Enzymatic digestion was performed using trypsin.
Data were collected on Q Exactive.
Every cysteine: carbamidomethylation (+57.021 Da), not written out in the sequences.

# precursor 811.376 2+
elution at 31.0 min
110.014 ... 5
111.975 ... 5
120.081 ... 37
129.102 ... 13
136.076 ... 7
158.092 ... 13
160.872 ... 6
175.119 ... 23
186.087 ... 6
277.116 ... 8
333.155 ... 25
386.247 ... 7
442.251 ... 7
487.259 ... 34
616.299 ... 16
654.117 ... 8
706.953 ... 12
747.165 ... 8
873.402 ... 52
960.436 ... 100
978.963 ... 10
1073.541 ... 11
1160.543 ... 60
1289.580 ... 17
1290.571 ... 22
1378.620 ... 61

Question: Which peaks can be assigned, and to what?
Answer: 175.119 [y1], 487.259 [y4], 616.299 [y5], 873.402 [y8], 960.436 [y9], 1073.541 [y10], 1160.543 [y11], 1289.580 [y12], 186.087 [b2], 333.155 [b3], 158.092 [a2], 277.116 [internal FE], 120.081 [F immonium]

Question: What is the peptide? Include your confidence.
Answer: NAFESLSGAEEPTNR (secure)